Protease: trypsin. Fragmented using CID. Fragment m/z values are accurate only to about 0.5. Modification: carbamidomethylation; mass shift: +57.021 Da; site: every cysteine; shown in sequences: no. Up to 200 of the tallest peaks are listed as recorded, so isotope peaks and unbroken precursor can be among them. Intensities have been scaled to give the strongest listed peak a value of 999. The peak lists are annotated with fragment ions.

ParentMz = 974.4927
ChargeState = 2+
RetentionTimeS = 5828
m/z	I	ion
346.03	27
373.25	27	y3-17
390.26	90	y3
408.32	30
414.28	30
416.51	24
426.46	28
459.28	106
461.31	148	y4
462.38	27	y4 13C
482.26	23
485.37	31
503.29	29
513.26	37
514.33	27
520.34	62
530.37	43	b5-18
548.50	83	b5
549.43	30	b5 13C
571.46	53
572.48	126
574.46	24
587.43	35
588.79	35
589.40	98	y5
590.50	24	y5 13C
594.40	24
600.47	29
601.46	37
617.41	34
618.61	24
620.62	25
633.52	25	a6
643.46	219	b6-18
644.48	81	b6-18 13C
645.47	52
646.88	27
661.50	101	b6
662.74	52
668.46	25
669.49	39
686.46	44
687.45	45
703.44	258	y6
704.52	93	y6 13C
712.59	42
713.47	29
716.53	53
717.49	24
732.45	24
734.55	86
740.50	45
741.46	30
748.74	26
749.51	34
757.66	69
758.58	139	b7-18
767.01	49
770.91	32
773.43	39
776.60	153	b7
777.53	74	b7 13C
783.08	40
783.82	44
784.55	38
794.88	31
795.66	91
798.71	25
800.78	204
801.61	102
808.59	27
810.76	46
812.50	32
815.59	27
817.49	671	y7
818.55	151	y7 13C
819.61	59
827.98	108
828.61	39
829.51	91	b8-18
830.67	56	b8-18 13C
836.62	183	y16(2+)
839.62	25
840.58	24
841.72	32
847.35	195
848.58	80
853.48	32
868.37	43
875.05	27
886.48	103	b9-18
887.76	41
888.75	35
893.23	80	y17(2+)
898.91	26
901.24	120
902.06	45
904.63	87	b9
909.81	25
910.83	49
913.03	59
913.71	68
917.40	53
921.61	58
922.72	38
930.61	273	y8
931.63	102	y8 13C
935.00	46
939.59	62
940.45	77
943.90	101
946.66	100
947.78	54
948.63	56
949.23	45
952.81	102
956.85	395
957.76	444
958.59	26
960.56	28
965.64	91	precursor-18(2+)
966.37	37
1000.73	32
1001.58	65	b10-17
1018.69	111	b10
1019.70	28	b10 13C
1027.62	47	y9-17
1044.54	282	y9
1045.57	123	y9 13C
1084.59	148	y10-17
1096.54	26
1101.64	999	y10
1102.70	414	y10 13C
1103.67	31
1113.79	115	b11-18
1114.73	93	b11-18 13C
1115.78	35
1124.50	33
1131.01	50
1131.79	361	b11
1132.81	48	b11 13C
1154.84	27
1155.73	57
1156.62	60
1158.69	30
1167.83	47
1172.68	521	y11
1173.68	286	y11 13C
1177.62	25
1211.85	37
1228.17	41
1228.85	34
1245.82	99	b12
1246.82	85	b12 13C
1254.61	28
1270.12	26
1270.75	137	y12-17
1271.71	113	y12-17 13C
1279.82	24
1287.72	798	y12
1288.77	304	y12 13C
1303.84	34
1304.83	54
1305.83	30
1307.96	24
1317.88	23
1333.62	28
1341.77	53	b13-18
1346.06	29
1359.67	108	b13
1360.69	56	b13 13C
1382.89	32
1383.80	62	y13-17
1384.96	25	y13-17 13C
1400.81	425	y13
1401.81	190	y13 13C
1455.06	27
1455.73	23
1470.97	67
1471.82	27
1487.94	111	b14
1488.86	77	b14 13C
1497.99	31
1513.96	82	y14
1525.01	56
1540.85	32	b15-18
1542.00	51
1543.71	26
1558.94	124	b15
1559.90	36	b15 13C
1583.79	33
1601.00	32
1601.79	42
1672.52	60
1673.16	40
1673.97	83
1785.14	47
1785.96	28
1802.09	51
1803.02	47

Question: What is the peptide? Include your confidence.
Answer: YLASLLDAGNLNNQANEK
Certainty: almost certain

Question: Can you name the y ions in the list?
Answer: y3, y4, y5, y6, y7, y8, y9, y10, y11, y12, y13, y14, y16 and y17.

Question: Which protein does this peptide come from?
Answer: Alkaline phosphatase synthesis sensor protein PhoR (phoR, P23545), residues 49 to 66.

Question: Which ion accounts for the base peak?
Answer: Identity of m/z 1101.64: y10 - the last 10 residues (GNLNNQANEK), charge 1+.